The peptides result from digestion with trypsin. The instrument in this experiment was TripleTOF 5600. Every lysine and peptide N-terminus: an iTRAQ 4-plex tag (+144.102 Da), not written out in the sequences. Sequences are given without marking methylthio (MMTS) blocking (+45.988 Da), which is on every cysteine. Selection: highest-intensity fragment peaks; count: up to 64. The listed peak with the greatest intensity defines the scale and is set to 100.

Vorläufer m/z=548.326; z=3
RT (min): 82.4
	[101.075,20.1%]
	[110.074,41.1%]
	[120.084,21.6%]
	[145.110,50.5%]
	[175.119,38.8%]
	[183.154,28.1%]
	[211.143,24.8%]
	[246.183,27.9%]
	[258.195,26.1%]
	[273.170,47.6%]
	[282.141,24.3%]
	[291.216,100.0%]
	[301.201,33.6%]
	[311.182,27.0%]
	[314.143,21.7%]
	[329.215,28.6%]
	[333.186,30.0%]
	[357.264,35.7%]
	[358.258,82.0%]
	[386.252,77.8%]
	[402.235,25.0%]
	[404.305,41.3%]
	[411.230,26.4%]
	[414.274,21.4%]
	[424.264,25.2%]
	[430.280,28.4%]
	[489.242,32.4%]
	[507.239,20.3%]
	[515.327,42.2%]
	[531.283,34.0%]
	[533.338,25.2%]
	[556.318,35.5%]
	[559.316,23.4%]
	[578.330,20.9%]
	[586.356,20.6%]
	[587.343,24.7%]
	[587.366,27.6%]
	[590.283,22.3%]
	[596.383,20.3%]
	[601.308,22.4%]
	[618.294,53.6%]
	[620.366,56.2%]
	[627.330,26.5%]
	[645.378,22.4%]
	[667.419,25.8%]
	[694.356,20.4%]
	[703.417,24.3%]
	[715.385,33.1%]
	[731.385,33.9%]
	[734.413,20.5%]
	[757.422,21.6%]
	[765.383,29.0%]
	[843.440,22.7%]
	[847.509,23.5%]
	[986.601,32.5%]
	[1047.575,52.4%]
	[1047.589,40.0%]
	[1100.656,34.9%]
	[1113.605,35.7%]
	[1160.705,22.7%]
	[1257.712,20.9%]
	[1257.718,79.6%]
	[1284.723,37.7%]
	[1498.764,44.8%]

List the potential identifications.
{"AGLPIAEIKEASR": "99%"}

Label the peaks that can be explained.
mz,ion
358.258,a(3)
1257.718,y(10)
386.252,b(3)
620.366,y(10)-18^2
145.110,whole tag
273.170,b(2)
515.327,internal EIK
1047.589,y(8)
175.119,y(1)
333.186,y(3)
667.419,b(6)
424.264,y(6)^2
847.509,y(6)
734.413,y(5)
596.383,b(5)

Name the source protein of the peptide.
RNA polymerase sigma factor RpoD (rpoD, A0A2W1KEA3), residues 362 to 374.